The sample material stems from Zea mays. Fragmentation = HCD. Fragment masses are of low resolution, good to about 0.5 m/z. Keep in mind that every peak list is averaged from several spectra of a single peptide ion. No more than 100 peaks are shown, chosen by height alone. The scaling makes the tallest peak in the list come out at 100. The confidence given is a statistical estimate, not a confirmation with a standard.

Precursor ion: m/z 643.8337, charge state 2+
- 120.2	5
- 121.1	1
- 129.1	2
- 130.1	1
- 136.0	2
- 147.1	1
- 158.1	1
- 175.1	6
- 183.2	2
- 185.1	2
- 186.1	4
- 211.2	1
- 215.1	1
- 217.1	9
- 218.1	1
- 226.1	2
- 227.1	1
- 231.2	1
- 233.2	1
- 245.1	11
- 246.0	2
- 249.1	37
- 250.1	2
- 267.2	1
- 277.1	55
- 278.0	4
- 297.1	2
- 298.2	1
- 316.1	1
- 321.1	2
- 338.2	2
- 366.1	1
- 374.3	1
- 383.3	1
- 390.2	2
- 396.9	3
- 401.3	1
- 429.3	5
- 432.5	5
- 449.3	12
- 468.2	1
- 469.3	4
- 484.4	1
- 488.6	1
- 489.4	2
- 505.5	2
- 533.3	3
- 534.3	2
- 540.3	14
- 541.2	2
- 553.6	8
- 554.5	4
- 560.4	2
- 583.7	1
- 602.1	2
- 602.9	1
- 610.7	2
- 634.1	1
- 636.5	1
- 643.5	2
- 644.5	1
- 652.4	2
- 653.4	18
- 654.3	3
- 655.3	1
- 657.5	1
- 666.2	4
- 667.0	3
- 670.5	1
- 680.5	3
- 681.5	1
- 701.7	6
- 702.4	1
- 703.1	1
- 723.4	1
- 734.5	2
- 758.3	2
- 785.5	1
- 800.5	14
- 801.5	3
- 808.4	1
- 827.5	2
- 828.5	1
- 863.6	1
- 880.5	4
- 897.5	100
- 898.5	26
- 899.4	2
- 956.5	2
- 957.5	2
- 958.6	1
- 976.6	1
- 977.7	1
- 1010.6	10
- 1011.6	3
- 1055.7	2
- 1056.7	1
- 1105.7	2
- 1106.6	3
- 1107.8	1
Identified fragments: 175.1 y1 +R, 540.3 y4 +AMY, 653.4 y5 +I, 800.5 y6 +F, 897.5 y7 +P, 449.3 y7 2+, 1010.6 y8 +I, 277.1 b2 +FE, 880.5 y7-NH3, 249.1 a2, 541.2 y4 iso1, 654.3 y5 iso1, 801.5 y6 iso1, 898.5 y7 iso1, 1011.6 y8 iso1
Leading candidate: FEIPFIAMYR 99%
Theoretical neutral mass: 1285.6529 Da
Share of listed intensity explained: 63%
Bonds covered: 6 of 9